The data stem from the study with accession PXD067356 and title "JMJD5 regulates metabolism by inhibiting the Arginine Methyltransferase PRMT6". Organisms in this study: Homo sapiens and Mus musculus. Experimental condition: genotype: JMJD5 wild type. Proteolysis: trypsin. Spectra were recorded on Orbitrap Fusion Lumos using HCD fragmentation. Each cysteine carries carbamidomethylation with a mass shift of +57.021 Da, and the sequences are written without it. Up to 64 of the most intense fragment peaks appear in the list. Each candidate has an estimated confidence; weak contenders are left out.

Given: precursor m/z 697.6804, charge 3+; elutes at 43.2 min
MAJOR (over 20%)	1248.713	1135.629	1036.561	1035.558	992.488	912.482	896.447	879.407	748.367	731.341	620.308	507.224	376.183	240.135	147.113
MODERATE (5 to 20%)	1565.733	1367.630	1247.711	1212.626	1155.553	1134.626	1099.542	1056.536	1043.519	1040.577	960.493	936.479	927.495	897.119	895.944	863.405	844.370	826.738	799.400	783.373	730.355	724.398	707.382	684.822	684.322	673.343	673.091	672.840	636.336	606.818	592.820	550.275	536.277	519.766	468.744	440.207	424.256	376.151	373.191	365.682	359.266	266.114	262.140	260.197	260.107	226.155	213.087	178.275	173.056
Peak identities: 147.11 [y1], 262.14 [y2], 376.18 [y3], 507.22 [y4], 620.31 [y5], 748.37 [y6], 879.41 [y7], 440.21 [y7++], 992.49 [y8], 1155.55 [y9], 1367.63 [y11], 684.32 [y11++], 1565.73 [y13], 783.37 [y13++], 895.94 [y15++], 173.06 [b1], 724.40 [b6], 936.48 [b8], 468.74 [b8++], 1099.54 [b9], 550.28 [b9++], 1212.63 [b10], 606.82 [b10++], 730.36 [y6-H2O], 731.34 [y6-NH3], 365.68 [y6-H2O++], 213.09 [int. PD], 226.16 [int. KP], 260.11 [int. MQ], 373.19 [int. LMQ], 376.15 [int. PDY], 424.26 [int. PKPT], 636.34 [int. PKPTPD], 684.82 [y11++ isotope], 896.45 [y15++ isotope]
Assignment: (carb)-EKPKPTPDYLMQLMNDK (prob. 0.80); alternatively something else (prob. 0.20)